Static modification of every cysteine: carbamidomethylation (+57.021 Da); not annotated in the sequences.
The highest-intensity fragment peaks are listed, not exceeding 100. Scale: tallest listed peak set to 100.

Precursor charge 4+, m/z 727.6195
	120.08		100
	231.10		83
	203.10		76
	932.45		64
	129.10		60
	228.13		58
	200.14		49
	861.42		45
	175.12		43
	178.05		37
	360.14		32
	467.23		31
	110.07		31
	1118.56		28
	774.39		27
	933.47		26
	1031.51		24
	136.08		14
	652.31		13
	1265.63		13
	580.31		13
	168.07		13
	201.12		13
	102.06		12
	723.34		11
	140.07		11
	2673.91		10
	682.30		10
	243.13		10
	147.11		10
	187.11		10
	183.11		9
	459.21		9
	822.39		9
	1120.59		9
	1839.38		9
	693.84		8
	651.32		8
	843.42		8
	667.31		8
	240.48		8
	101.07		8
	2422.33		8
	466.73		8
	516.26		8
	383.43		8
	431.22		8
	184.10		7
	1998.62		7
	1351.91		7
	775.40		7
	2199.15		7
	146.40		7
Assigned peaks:
| m/z | ion |
|---|---|
| 175.12 | y1 +R |
| 467.23 | y3 +YE |
| 580.31 | y4 +L |
| 774.39 | y6 +GH |
| 861.42 | y7 +S |
| 431.22 | y7^2+ |
| 932.45 | y8 +A |
| 466.73 | y8^2+ |
| 1031.51 | y9 +V |
| 516.26 | y9^2+ |
| 1118.56 | y10 +S |
| 1265.63 | y11 +F |
| 231.10 | b2 +TE |
| 360.14 | b3 +E |
| 459.21 | b4 +V |
| 651.32 | b11^2+ |
| 843.42 | y7-H2O |
| 203.10 | a2 |
| 187.11 | internal SV |
| 200.14 | internal IN-CO |
| 228.13 | internal IN |
| 101.07 | Q immonium |
| 102.06 | E immonium |
| 110.07 | H immonium |
| 120.08 | F immonium |
| 136.08 | Y immonium |
Candidates:
- TEEVKQDKDDIINIFSVASGHLYER with an M+1 precursor 90%
Modified residues: none; Molecular formula: C127H200N34O44; Monoisotopic mass: 2905.4458 Da; Bond coverage: 13 of 24; Neutral mass: 2906.449 Da (M+1 peak)

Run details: Organism of origin: Homo sapiens. The sample: material: colon tissue; method: LC-MS/MS, Q Exactive HF. Proteolytic enzyme: trypsin. Which fragmentation method? HCD.